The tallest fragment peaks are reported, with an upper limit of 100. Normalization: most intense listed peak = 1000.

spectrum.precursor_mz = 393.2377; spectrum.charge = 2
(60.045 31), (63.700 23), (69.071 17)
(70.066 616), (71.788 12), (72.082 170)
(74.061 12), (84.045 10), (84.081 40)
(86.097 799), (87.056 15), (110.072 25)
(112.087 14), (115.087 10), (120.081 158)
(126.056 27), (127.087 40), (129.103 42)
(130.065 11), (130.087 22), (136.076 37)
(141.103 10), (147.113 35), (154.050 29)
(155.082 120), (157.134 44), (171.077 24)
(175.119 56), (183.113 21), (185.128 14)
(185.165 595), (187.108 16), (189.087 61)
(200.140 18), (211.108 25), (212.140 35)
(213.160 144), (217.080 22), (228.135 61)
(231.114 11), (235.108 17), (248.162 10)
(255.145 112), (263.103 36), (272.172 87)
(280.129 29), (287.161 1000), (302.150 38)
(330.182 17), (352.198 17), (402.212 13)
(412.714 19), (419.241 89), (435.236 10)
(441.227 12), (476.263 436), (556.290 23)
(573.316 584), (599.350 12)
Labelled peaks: {"175.12": "y1+", "272.17": "y2+", "419.24": "y3+", "476.26": "y4+", "573.32": "y5+", "287.16": "y5++", "213.16": "b2+", "255.15": "y2-NH3+", "402.21": "y3-NH3+", "556.29": "y5-NH3+", "185.17": "a2+", "127.09": "PG-CO internal", "155.08": "PG internal", "302.15": "PGF internal", "70.07": "P immonium", "72.08": "V immonium", "86.10": "L/I immonium", "112.09": "R-NH3 immonium", "120.08": "F immonium"}
Best candidate: IVPGFPR
Confidence: 99%
Next best: nothing close
Modifications: none | Elemental formula: C38H60N10O8 | Share of listed intensity explained: 84% | Cleavages seen: 5 of 6 | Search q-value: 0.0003 | Protein match: Altronate oxidoreductase (PBR_1060, D8DSU1) | Position in protein: 222-228 | Taxon: Segatella baroniae | Neutral mass: 784.461 Da | Order taken from the database: I1-V2

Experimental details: Species: Segatella baroniae B14. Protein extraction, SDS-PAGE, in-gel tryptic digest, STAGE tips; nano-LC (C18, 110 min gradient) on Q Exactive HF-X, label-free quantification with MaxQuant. Conditions of this sample: strain: B14; material: cells; medium: M2-B. The protein sample was treated with trypsin for digestion. Tandem mass spectra were obtained by HCD.